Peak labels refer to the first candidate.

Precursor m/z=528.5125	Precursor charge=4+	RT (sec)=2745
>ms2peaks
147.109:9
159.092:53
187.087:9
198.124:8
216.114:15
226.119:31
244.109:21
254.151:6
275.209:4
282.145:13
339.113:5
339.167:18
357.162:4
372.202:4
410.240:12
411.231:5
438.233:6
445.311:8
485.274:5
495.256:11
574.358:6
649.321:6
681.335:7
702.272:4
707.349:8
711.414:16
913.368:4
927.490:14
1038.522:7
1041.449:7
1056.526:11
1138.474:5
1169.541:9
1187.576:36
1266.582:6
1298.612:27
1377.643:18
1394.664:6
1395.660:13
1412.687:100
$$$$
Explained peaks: 275.209 y2, 445.311 y4, 574.358 y5, 711.414 y6, 927.490 y8, 1056.526 y9, 1187.576 y10, 1412.687 y12, 1038.522 y9-H2O, 1298.612 y11-NH3, 649.321 y11-H2O²⁺, 1394.664 y12-H2O, 1395.660 y12-NH3, 282.145 b3-H2O, 339.167 b4-H2O, 438.233 b5-H2O, 495.256 b6-H2O, 681.335 b7-H2O, 198.124 internal-PQ-CO, 216.114 internal-GW-CO, 226.119 internal-PQ, 244.109 internal-GW, 357.162 internal-PQM, 159.092 imm. W
Candidate: EGLGVGWPQMETDHEGLKK (confidence 90%)
Matched intensity: 79% | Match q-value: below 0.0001 | Neutral mass: 2110.021 Da | Residues the ladder does not order: E1-W7, P8-Q9, T12-D13, G16-L17

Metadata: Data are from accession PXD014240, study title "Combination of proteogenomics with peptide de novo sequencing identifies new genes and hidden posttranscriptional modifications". Sample origin: Sordaria macrospora. Sample conditions: strain: R19027 (wild type); genotype: wild type; genome: PRJNA391581; material: mycelium; time: 7 days; medium: BMM liquid medium; method: trypsin digestion, pH 8. The peptides come from proteins digested with trypsin.